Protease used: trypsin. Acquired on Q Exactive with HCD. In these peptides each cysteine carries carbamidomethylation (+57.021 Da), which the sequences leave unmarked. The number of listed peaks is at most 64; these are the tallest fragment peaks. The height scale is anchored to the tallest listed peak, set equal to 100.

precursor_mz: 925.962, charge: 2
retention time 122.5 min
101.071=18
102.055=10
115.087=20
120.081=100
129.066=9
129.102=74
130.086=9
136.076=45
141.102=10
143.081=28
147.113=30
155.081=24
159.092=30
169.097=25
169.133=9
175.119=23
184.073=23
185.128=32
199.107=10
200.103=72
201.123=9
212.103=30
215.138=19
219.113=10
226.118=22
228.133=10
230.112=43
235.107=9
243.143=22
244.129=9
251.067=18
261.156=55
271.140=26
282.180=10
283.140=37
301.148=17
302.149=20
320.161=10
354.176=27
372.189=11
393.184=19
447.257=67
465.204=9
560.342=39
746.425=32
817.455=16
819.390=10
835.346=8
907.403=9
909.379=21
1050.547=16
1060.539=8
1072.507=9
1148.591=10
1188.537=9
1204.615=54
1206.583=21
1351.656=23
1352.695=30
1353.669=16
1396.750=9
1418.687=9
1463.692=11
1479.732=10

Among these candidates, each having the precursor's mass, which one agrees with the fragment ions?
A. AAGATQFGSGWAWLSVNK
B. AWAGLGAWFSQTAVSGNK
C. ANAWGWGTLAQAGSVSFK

Candidate A, AAGATQFGSGWAWLSVNK.

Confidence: 99%
Fragment assignments:
120.081  immonium F
129.102  y1-H2O
200.103  b3
447.257  y4
261.156  y2
1204.615  y11
230.112  internal TQ
560.342  y5
283.140  internal ATQ-H2O
746.425  y6
147.113  y1
159.092  immonium W
212.103  internal TQ-H2O
143.081  b2
354.176  b5-H2O
271.140  b4
1351.656  y12
243.143  y2-H2O
115.087  a2
101.071  immonium Q
301.148  internal ATQ
817.455  y7
372.189  b5
1479.732  y13
130.086  y1-NH3
244.129  y2-NH3
201.123  internal LS
129.066  internal AG
1060.539  y9